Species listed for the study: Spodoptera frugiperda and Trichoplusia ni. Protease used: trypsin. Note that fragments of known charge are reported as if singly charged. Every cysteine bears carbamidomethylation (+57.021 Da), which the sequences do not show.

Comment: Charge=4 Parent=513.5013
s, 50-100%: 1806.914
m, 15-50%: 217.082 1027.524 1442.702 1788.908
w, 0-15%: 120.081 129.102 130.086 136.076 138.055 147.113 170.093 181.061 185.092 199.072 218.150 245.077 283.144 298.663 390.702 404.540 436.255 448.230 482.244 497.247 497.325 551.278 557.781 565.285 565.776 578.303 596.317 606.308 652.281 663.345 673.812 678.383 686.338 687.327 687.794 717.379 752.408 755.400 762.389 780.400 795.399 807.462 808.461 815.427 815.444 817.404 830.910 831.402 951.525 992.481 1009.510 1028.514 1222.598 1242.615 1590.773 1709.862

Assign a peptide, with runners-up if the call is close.
DEPARPSSPSPDHIEAFAK [99%]

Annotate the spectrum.
Imm-F: 120.081
y1-H2O: 129.102
y1-NH3: 130.086
y1: 147.113
internal PS: 185.092
a2: 217.082
y2: 218.150
b2: 245.077
y11^3: 404.540
y4: 436.255
y10^2: 557.781
internal PARPSS: 596.317
y11^2: 606.308
y6: 678.383
y7: 815.444
y9-H2O: 1009.510
y9: 1027.524
y16: 1709.862
y17-H2O: 1788.908
y17: 1806.914

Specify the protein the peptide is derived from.
Uncharacterized protein LOC113494674 (LOC113494674, A0A7E5VKN5, Trichoplusia ni), residues 275 to 293.

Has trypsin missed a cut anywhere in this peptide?
No site was missed.